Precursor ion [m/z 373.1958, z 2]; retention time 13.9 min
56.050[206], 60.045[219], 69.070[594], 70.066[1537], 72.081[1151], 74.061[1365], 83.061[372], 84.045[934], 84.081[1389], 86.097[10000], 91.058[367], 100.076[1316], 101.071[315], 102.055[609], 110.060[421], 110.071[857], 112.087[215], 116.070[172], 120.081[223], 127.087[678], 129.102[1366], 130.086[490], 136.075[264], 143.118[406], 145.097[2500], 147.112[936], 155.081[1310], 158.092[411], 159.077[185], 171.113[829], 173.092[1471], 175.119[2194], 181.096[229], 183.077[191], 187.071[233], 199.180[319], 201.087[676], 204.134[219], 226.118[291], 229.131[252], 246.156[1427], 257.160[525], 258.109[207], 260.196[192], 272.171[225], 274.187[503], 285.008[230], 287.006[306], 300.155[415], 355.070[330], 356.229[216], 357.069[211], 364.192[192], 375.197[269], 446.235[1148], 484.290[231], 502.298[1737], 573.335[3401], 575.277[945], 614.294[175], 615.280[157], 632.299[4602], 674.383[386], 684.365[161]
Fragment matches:
175.119	y(1)
246.156	y(2)
375.197	y(3)
446.235	y(4)
575.277	y(5)
632.299	y(6)
171.113	b(2)
300.155	b(3)
158.092	y(1)-NH3
229.131	y(2)-NH3
614.294	y(6)-H2O
143.118	a(2)
364.192	precursor-H2O^2
159.077	internal-GE-CO
173.092	internal-EA-CO
183.077	internal-EA-H2O
187.071	internal-GE
201.087	internal-EA
258.109	internal-GEA
84.045	imm. E-H2O
86.097	imm. L/I
102.055	imm. E
112.087	imm. R-NH3
Shortlist:
#1 IGEAEAR (99%)
Chemical formula: C30H52N10O12 | Mass error: +0.6 ppm | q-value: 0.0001 | Protein's organism: Mytilus edulis | Neutral mass: 744.377 Da | Order taken from the database: none

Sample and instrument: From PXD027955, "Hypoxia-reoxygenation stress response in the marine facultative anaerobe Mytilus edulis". Sampled organism(s): Mytilus edulis. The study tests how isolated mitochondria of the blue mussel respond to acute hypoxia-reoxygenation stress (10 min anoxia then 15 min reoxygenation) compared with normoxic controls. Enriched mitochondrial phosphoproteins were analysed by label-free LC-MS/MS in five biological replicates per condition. Sample conditions: material: digestive gland mitochondria; extract: phosphoprotein enrichment; treatment: normoxic control. The protease used was trypsin. Instrument = Q Exactive.